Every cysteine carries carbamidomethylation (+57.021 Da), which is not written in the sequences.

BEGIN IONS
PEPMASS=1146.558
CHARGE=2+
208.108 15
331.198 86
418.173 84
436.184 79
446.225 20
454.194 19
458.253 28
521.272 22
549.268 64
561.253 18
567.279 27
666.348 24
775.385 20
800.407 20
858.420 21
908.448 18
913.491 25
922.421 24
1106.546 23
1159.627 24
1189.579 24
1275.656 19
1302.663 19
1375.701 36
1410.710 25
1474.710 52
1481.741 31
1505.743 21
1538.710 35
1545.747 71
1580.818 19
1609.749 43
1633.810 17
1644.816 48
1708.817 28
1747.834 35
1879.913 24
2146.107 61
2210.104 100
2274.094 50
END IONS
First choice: QPGSTIVAGDIM(+15.99)AIM(+15.99)TLDDPSK (0.90)
Modifications: oxidation on M12 and oxidation on M15; Share of listed intensity explained: 45%; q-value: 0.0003; Source protein: Acetyl-CoA carboxylase (ACC1, Q00955); Position in protein: 753-774; Taxon: Saccharomyces cerevisiae; Observed mass: 2291.101 Da; Order not shown by the fragments: Q1-I6, G9-M12, A13-I14, T16-L17, P20-K22
Ion assignments:
208.108: b2-H2O
331.198: y3
446.225: y4
454.194: b5-NH3
561.253: y5
567.279: b6-NH3
666.348: b7-NH3
775.385: y7
858.420: y8-CH4SO
908.448: b10-H2O
922.421: y8
1106.546: y10
1189.579: y11-CH4SO
1302.663: y12-CH4SO
1474.710: y14-CH4SO
1538.710: y14
1545.747: y15-CH4SO
1609.749: y15
1644.816: y16-CH4SO
1708.817: y16

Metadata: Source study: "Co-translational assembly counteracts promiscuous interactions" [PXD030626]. This sample is of Saccharomyces cerevisiae origin. Sample details: material: affinity pull-down eluate. The peptides result from digestion with trypsin. For these measurements the instrument was Orbitrap Fusion Lumos. Multiply charged fragments may be listed at their singly charged m/z, since the data were charge-deconvoluted.